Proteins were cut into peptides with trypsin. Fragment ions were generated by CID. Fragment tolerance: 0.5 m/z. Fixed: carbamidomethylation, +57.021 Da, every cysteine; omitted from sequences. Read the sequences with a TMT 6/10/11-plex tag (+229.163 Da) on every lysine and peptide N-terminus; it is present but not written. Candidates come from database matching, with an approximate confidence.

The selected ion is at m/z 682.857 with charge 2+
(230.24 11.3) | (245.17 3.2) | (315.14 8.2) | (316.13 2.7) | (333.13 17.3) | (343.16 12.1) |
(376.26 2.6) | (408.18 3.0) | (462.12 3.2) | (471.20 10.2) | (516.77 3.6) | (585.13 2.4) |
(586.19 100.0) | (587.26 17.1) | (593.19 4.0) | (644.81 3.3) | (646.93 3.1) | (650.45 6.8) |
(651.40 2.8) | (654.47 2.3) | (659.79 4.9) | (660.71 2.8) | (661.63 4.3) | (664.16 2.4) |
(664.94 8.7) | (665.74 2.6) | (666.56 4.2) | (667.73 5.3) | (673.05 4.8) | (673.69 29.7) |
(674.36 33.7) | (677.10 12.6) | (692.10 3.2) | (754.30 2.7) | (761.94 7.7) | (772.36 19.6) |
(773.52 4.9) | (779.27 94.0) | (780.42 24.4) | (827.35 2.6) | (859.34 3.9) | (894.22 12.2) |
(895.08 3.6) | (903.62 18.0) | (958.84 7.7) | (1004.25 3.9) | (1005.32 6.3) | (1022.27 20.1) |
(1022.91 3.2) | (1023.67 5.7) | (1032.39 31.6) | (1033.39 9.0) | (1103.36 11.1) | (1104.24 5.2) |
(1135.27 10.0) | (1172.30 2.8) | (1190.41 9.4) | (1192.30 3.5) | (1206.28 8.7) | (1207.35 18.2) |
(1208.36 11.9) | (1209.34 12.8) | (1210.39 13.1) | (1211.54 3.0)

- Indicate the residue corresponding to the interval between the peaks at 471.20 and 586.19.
  Peak-to-peak difference 114.99; matches aspartate (D), residue mass 115.03.

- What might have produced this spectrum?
  1. LQDSVMEASR | almost certain

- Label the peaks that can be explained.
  {"b3": 586.19, "y7": 779.27, "b7": 1032.39, "parent-H2O(2+)": 673.69, "y7 13C": 780.42, "y9": 1022.27, "b5": 772.36, "y3": 333.13, "b3 13C": 587.26, "y8": 894.22, "b1": 343.16, "b8": 1103.36, "b2": 471.20, "b9": 1190.41, "b7 13C": 1033.39, "a1": 315.14, "y9-NH3": 1005.32, "b8 13C": 1104.24, "b5 13C": 773.52, "y5": 593.19, "y9-H2O": 1004.25, "y8 13C": 895.08, "y4": 462.12, "b5-H2O": 754.30}